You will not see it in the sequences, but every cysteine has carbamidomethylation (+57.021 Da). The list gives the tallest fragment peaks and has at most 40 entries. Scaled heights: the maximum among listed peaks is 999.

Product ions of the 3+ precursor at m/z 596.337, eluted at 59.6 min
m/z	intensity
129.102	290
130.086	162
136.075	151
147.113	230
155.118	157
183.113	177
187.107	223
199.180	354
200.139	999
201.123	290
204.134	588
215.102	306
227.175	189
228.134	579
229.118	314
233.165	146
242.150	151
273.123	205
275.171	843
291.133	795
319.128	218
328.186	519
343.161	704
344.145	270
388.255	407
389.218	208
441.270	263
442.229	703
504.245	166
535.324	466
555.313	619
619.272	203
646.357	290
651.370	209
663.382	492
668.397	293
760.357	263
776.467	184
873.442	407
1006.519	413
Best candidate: NIDVLLIDDIQFIAGK
Confidence: confident, 99%
Other contenders: -
Modifications: none; Chemical formula: C82H135N19O25; Bond coverage: 13 of 15; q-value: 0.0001; Protein match: Chromosomal replication initiator protein DnaA (dnaA, A3DHZ4); Location: 203-218; Organism: Acetivibrio thermocellus; Precursor neutral mass: 1785.989 Da; Residues the ladder does not order: N1-I2
Peak annotations:
  147.11 y1
  204.13 y2
  275.17 y3
  388.26 y4
  535.32 y5
  663.38 y6
  776.47 y7
  1006.52 y9
  228.13 b2
  343.16 b3
  442.23 b4
  555.31 b5
  668.40 b6
  129.10 y1-H2O
  130.09 y1-NH3
  187.11 y2-NH3
  646.36 y6-NH3
  651.37 b6-NH3
  200.14 a2
  199.18 internal LL-CO
  201.12 internal ID-CO
  215.10 internal DV
  227.18 internal LL
  229.12 internal ID
  242.15 internal IQ
  328.19 internal IDV
  344.15 internal IDD
  389.22 internal IQF
  441.27 internal IDVL
  504.25 internal DIQF

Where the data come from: Conditions of this sample: organism: SEM1b microbial consortium (Ruminiclostridium thermocellum, Coprothermobacter proteolyticus, Methanothermobacter thermautotrophicus and others); material: cells from culture; medium: spruce cellulose medium; time: 18 h. Protein digestion was performed with trypsin. Which instrument and fragmentation? Q Exactive and HCD.